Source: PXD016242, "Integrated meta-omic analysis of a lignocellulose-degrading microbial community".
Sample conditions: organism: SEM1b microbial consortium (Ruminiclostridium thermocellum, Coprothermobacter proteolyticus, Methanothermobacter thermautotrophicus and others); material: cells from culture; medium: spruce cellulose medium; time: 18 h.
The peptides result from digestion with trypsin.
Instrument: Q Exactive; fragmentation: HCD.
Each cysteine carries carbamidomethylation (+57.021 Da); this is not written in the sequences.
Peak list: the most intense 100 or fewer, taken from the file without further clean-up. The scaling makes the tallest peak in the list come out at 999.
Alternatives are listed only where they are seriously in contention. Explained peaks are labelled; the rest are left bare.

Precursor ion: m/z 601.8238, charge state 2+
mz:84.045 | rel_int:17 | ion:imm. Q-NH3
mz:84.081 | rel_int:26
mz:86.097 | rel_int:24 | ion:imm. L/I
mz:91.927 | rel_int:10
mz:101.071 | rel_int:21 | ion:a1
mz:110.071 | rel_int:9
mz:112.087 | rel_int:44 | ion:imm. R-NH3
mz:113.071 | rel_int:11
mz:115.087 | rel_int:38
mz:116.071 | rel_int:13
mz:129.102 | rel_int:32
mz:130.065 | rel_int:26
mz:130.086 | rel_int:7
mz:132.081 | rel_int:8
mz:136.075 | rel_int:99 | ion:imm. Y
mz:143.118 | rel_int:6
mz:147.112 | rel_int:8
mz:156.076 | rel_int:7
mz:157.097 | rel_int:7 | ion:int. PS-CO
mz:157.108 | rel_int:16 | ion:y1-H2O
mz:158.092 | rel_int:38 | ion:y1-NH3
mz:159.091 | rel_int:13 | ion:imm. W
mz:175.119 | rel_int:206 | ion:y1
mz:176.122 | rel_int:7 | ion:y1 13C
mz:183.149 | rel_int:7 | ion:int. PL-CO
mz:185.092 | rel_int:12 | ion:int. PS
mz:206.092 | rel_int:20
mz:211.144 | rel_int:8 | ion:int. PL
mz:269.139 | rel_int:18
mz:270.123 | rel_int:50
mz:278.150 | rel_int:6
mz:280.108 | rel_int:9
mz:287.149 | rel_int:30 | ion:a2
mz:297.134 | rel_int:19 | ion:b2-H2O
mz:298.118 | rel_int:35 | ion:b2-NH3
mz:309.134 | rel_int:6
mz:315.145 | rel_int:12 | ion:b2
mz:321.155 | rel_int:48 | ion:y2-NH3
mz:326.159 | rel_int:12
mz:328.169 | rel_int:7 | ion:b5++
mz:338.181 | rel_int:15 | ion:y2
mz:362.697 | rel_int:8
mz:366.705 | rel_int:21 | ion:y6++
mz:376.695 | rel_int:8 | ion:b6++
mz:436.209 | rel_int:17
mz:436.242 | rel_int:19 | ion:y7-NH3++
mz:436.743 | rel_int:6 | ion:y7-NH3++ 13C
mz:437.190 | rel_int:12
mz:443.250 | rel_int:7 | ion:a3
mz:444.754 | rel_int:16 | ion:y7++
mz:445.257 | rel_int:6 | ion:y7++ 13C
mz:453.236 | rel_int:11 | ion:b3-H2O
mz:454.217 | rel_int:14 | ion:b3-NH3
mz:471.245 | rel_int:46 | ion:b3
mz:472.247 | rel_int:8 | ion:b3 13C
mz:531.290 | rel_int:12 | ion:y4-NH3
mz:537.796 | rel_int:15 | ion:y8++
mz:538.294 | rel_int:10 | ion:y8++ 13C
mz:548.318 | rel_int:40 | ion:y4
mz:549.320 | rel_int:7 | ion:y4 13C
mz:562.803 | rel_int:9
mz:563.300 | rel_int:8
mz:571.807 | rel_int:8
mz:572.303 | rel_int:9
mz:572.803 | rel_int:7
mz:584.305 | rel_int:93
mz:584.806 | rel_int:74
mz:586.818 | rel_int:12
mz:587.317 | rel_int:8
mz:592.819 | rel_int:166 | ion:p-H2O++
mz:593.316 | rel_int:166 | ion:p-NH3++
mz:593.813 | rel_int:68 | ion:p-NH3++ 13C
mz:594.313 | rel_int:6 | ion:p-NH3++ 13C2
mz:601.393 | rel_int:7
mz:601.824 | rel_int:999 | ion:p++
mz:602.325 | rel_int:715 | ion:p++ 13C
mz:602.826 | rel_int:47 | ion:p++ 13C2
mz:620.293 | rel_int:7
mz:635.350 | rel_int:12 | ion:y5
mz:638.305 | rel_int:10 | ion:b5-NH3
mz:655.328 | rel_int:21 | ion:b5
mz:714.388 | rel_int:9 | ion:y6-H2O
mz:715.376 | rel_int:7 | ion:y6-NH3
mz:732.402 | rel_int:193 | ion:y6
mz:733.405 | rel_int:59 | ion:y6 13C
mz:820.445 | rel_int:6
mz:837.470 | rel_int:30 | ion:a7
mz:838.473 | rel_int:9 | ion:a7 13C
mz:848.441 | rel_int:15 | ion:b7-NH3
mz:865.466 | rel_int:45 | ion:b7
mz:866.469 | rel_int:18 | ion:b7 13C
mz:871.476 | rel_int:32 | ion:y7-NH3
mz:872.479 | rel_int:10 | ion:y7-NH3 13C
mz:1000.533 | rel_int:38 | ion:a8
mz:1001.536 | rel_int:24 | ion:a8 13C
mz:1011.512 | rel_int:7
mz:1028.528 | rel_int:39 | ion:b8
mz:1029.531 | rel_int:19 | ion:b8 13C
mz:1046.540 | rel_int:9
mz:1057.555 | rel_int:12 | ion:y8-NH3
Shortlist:
1. QWRPSPLYR	secure, 99%
Mass error: -2.1 ppm
Intensity explained: 86%
Bond coverage: 8 of 8
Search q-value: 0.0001
Neutral mass: 1201.633 Da